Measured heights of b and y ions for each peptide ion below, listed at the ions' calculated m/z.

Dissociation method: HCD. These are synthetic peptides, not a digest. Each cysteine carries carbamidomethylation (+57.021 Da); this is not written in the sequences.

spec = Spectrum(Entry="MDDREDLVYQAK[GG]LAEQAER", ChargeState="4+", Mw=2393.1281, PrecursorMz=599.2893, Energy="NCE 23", mz=np.array([710.863, 875.356, 974.425, 565.302, 474.244, 629.331, 755.036, 703.337, 632.300, 503.257, 529.783, 816.421, 375.199, 487.716, 760.397, 762.272, 438.182, 633.277, 1137.488, 716.694, 381.640, 569.248, 507.267, 668.796, 1129.596, 304.162, 419.890, 789.865, 175.119, 247.075, 846.406, 252.132, 316.654, 352.172, 408.714, 526.912, 588.286, 881.925, 946.446, 1058.559, 816.939, 1265.547]), y=np.array([10000, 5698, 5400, 4800, 3301, 2800, 2500, 2000, 1801, 1700, 1700, 1500, 1300, 1200, 1200, 1100, 1000, 900, 800, 700, 600, 600, 500, 500, 500, 400, 400, 400, 300, 300, 300, 200, 200, 200, 200, 200, 200, 200, 200, 200, 100, 100]), ann=["y11++", "b7", "b8", "y9++", "y11+++", "y10++", "y18+++", "y6", "y5", "y4", "y8++", "y7", "y3", "b8++", "y12++", "b6", "b7++", "b10++", "b9", "y17+++", "b6++", "b9++", "y12+++", "b11++", "y9", "y2", "y10+++", "b12++", "y1", "b2", "b13++", "y4++", "y5++", "y6++", "y7++", "b12+++", "b14+++", "b14++", "b15++", "y8", "y13++", "b10"])

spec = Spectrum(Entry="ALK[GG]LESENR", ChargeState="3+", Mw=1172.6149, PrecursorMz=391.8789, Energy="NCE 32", mz=np.array([505.237, 634.279, 289.162, 747.363, 427.266, 418.204, 175.119, 185.128, 540.350, 214.137, 253.122]), y=np.array([10000, 6899, 4800, 4700, 3401, 2000, 1600, 1500, 600, 300, 200]), ann=["y4", "y5", "y2", "y6", "b3", "y3", "y1", "b2", "b4", "b3++", "y4++"])

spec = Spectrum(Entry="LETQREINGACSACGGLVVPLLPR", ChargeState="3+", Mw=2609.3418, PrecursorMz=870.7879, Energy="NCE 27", mz=np.array([870.948, 595.393, 694.461, 793.529, 1020.656, 272.172, 1180.687, 963.635, 1112.569, 984.511, 852.875, 298.200, 757.384, 906.614, 1430.669, 1272.600, 175.119, 243.134, 385.256, 636.804, 715.838, 1113.554, 1251.724, 1218.622, 1359.632]), y=np.array([10000, 9863, 6216, 5947, 4595, 2974, 2568, 2433, 2433, 1757, 1621, 1351, 1351, 1351, 1351, 1081, 946, 946, 811, 676, 676, 676, 676, 540, 540]), ann=["y17++", "y5", "y6", "y7", "y10", "y2", "y11", "y9", "b10", "b8", "b16++", "y5++", "b6", "y8", "b13", "b11", "y1", "b2", "y3", "b11++", "b13++", "b21++", "y12", "b23++", "b12"])